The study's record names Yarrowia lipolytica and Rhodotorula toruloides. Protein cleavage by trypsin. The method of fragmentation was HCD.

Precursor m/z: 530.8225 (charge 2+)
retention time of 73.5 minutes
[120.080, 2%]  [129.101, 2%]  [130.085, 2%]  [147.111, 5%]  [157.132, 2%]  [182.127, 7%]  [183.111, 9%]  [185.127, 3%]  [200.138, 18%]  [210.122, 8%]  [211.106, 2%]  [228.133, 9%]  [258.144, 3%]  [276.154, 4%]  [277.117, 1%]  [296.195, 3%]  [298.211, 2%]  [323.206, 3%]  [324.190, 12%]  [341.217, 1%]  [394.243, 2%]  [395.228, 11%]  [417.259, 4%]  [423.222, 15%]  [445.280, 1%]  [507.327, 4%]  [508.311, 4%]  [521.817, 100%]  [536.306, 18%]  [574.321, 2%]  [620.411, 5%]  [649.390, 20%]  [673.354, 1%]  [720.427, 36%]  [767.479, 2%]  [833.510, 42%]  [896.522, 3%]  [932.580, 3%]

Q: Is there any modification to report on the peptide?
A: No modification to report.

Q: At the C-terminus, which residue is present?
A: K = lysine.

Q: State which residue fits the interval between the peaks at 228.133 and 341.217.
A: Peak-to-peak difference 113.084; matches leucine or isoleucine (L/I), residue mass 113.084.

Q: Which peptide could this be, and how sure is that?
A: QVIALIFEK (prob. 0.99)

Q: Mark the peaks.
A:
y1 147.111
y2 276.154
y3 423.222
y4 536.306
y5 649.390
y6 720.427
y7 833.510
y7++ 417.259
y8 932.580
b2 228.133
b3 341.217
y1-H2O 129.101
y1-NH3 130.085
y2-H2O 258.144
b2-H2O 210.122
b2-NH3 211.106
b3-H2O 323.206
b3-NH3 324.190
b4-H2O 394.243
b4-NH3 395.228
b5-H2O 507.327
b5-NH3 508.311
b6-H2O 620.411
b7-H2O 767.479
b8-H2O 896.522
a2 200.138
parent-H2O++ 521.817
int. IA-CO 157.132
int. IA 185.127
int. FE 277.117
int. IAL 298.211
int. ALIF 445.280
F immonium 120.080

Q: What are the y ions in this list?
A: y1, y2, y3, y4, y5, y6, y7 and y8.

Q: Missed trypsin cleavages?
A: None present.